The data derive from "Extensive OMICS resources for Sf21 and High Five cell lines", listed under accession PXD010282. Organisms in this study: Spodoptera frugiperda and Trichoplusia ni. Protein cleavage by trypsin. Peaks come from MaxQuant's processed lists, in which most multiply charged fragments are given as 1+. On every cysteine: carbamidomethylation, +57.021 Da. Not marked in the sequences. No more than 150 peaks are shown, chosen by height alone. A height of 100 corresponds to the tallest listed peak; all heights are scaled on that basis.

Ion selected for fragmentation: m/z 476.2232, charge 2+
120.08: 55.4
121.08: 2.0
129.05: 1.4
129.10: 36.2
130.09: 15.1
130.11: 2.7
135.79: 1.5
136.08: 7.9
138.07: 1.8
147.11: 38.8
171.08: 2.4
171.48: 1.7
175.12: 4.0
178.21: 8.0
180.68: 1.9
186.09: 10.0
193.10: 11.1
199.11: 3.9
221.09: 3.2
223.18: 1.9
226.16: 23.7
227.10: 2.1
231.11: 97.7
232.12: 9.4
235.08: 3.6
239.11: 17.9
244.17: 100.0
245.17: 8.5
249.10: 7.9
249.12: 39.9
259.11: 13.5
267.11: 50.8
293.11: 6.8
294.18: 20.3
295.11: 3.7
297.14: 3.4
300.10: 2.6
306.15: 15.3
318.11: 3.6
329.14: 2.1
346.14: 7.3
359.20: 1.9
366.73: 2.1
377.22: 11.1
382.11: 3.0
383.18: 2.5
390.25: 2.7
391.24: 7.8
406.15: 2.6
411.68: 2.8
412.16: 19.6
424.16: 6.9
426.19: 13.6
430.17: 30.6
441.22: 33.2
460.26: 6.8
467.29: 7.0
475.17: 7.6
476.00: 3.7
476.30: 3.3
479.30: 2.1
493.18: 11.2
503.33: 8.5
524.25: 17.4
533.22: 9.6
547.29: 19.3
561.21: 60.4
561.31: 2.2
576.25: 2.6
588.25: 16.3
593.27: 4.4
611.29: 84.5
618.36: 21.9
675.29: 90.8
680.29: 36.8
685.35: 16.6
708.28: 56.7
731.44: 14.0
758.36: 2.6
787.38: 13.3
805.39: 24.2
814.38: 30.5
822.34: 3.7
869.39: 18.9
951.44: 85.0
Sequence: HEYMFPK
Match confidence: confident, 99%
Modifications: none | Molecular formula: C45H62N10O11S | Matched intensity: 50% | Bond coverage: 6 of 6 | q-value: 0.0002 | Protein match: peptidylprolyl isomerase (LOC113505231, A0A7E5WST7) | Neutral mass: 950.432 Da | Order not shown by the fragments: none
Matched peaks:
| m/z | ion |
|---|---|
| 120.08 | Imm-F |
| 121.08 | Imm-F+i |
| 129.10 | y1-H2O |
| 130.09 | y1-NH3 |
| 130.11 | y1-H2O+i |
| 136.08 | Imm-Y |
| 147.11 | y1 |
| 226.16 | y2-H2O |
| 239.11 | a2 |
| 244.17 | y2 |
| 245.17 | y2+i |
| 249.10 | b2-H2O |
| 267.11 | b2 |
| 391.24 | y3 |
| 406.15 | internal-EYM-H2O |
| 412.16 | b3-H2O |
| 424.16 | internal-EYM |
| 430.17 | b3 |
| 533.22 | a4 |
| 561.21 | b4 |
| 680.29 | a5 |
| 685.35 | y5 |
| 708.28 | b5 |
| 814.38 | y6 |
| 951.44 | prec |